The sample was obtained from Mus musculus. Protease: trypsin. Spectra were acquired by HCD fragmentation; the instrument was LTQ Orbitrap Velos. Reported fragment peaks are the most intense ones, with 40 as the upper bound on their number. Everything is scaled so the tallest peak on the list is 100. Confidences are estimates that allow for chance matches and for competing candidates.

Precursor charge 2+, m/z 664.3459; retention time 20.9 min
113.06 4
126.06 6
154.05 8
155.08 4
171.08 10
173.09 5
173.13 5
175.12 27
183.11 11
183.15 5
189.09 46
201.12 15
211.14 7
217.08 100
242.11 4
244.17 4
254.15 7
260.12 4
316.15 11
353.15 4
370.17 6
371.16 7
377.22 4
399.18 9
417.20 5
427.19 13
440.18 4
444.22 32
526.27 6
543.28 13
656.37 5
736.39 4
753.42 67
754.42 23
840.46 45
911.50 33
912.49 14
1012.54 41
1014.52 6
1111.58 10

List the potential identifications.
#1 SEVTASPLVGPDR: 99%

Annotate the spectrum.
217.08 b2, 753.42 y7, 189.09 a2, 840.46 y8, 1012.54 y10, 911.50 y9, 444.22 y4, 175.12 y1, 201.12 internal VT, 427.19 y4-NH3, 543.28 y5, 316.15 b3, 183.11 internal VT-H2O, 399.18 b4-H2O, 254.15 internal VGP, 211.14 internal PL, 370.17 y3-NH3, 526.27 y5-NH3, 417.20 b4, 173.13 internal VT-CO, 173.09 internal TA, 656.37 y6, 183.15 internal PL-CO, 736.39 y7-NH3, 260.12 internal TAS, 377.22 y7++, 155.08 internal GP, 242.11 internal TAS-H2O

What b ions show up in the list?
b2, b3 and b4.

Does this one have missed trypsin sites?
The peptide contains none.

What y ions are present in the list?
y1, y4, y5, y6, y7, y8, y9 and y10.

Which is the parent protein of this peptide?
Serine/threonine-protein kinase MARK1 (Mark1, Q8VHJ5), residues 470 to 482.